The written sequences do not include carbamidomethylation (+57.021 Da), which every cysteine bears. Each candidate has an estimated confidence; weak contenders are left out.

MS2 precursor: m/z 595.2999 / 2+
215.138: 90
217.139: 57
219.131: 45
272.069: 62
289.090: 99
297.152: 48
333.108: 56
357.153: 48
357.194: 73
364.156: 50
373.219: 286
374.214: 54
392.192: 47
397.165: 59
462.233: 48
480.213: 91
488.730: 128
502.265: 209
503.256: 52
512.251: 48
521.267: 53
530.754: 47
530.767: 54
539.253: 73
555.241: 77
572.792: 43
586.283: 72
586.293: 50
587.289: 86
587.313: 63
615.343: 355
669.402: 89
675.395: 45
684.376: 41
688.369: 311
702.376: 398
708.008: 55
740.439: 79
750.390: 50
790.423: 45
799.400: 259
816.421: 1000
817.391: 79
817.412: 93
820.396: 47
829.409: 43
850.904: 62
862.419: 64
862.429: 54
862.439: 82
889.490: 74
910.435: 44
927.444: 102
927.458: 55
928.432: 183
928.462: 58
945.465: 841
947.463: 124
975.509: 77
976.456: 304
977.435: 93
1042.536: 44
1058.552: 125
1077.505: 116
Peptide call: MLENSLEPTR
Estimated confidence: firm
Mods: none
Calculated mass: 1188.5809 Da
Error: +3.7 ppm
Share of listed intensity explained: 52%
Backbone bonds with an ion: 7 of 9
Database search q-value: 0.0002
From protein: GTP-binding protein (NEF87_004663, A0ABY6HYA9)
Location: 73-82
Marked peaks: 816.421 is y7 | 945.465 is y8 | 702.376 is y6 | 615.343 is y5 | 373.219 is y3 | 799.400 is y7-NH3 | 502.265 is y4 | 928.432 is y8-NH3 | 1058.552 is y9 | 817.391 is b7 | 928.462 is y8-H2O isotope | 217.139 is a2 | 927.458 is y8-H2O | 521.267 is y9-NH3++ | 586.293 is precursor-H2O++ | 684.376 is y6-H2O

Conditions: This one is from Candidatus Lokiarchaeum ossiferum. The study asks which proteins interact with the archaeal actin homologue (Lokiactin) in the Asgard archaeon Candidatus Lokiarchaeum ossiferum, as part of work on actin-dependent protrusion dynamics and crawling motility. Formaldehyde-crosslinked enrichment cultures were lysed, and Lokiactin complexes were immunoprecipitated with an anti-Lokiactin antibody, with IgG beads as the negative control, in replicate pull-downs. Recorded for this sample: material: formaldehyde-crosslinked cell lysate; treatment: IgG beads (control); extract: immunoprecipitation, on-bead digest. Proteins were subjected to digestion with trypsin. Mass spectrometer used: timsTOF HT.